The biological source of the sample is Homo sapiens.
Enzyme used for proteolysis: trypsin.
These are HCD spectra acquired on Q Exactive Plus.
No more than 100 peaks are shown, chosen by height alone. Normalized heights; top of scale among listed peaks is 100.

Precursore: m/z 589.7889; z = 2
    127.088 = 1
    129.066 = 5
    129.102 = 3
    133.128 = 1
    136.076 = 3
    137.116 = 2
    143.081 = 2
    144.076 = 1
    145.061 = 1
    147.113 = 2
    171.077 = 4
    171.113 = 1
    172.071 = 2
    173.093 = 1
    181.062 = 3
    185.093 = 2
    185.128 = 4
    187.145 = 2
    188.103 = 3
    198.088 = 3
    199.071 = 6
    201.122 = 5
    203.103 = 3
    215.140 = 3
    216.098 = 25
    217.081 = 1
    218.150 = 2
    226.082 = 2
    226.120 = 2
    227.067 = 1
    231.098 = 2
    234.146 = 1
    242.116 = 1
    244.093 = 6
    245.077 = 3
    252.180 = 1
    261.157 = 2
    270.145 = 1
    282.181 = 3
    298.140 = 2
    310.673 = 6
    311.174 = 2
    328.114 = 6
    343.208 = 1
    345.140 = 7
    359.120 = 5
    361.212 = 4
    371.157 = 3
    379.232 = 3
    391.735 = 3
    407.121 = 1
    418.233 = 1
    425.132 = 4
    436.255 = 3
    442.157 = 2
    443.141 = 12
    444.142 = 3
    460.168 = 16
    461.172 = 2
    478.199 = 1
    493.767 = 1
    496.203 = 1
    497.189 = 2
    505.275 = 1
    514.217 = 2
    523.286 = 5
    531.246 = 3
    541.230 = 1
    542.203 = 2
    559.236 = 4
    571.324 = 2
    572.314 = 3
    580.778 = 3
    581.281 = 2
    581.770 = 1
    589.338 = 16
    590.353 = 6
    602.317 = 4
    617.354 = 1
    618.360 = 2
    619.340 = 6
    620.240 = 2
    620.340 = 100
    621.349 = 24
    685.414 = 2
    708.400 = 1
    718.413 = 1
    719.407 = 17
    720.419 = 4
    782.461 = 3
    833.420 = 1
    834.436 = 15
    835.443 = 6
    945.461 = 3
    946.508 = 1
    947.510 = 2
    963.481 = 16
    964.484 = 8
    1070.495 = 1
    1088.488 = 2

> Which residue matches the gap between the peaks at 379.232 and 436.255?
The gap equals 57.023 and corresponds to glycine (G), which has a residue mass of 57.021.

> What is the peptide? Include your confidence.
TNEDVPSGPPR[+10.0083]
Assignment confidence: 0.99

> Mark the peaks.
145.06: internal-SG
185.09: internal-PS
185.13: y1
188.10: a2
198.09: b2-H2O
199.07: b2-NH3
216.10: b2
217.08: internal-ED-CO
226.08: internal-NE-H2O
227.07: internal-ED-H2O
242.12: internal-PSG
244.09: internal-NE
245.08: internal-ED
282.18: y2
310.67: y6 2+
311.17: y6 2+ 13C
328.11: b3-NH3
345.14: b3
359.12: internal-NED
379.23: y3
436.26: y4
442.16: b4-H2O
443.14: b4-NH3
444.14: b4-NH3 13C
460.17: b4
461.17: b4 13C
505.28: y5-H2O
523.29: y5
541.23: b5-H2O
559.24: b5
580.78: precursor-H2O 2+
581.28: precursor-H2O 2+ 13C
620.34: y6
719.41: y7
834.44: y8
835.44: y8 13C
945.46: y9-H2O
963.48: y9
964.48: y9 13C

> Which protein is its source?
Receptor-type tyrosine-protein phosphatase delta (PTPRD, P23468), residues 706 to 716.

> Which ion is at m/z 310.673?
Ion y6 2+ is the peak at m/z 310.673: the last 6 residues (PSGPPR), charge 2+.

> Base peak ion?
m/z 620.340 = y6; the last 6 residues (PSGPPR), charge 1+.

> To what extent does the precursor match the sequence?
Against the calculated m/z of 589.7874, the error is +2.5 ppm.